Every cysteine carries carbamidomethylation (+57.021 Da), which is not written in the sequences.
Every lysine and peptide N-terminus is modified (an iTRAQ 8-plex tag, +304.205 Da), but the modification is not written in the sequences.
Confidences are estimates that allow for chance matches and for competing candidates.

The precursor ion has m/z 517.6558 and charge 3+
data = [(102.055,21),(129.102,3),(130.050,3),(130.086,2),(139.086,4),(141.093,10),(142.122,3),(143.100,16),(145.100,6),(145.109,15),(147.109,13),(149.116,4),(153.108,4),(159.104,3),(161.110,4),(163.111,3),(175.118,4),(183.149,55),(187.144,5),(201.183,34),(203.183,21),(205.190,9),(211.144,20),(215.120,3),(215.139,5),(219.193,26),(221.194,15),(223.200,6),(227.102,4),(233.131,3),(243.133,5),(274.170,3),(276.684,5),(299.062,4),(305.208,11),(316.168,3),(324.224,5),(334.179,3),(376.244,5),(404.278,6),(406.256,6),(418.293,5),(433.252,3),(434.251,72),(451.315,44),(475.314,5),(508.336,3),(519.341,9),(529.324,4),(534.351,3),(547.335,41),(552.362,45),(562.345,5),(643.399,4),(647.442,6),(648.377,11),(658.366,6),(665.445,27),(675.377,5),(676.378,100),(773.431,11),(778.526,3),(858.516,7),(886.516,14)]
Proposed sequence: ELEPILTK
Confidence: firm, 99%
Chemical formula: C57[13C]14H123N15[15N]2O20; Calculated mass: 1549.9541 Da; Explained intensity: 66%; Backbone bonds with an ion: 7 of 7; Source protein: 6-phosphogluconate dehydrogenase, decarboxylating (MAE_15220, B0JV10); Residues: 153-160; Taxon: Microcystis aeruginosa; Neutral mass: 1549.946 Da
Explained peaks:
* 102.055 = Imm-E
* 183.149 = internal-PI-CO
* 187.144 = internal-LT-CO
* 211.144 = internal-PI
* 215.139 = internal-LT
* 227.102 = internal-EP
* 243.133 = internal-LE
* 276.684 = y2 2+
* 305.208 = whole tag
* 324.224 = y3-H2O 2+
* 406.256 = a1
* 434.251 = b1
* 451.315 = y1
* 519.341 = a2
* 529.324 = b2-H2O
* 534.351 = y2-H2O
* 547.335 = b2
* 552.362 = y2
* 648.377 = a3
* 658.366 = b3-H2O
* 665.445 = y3
* 676.378 = b3
* 773.431 = b4
* 778.526 = y4
* 858.516 = a5
* 886.516 = b5

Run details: The specimen is from Microcystis aeruginosa. Sample details: strain: FACHB-905; material: cells; medium: BG-11 with varied phosphorus; time: 7 days; mixed conditions: phosphorus 5.4 mg/L (2 replicates), 0.054 mg/L (3 replicates), 0 mg/L (3 replicates); fraction: SCX fraction 6. Digested with trypsin. Fragmentation: HCD; instrument: Q Exactive HF.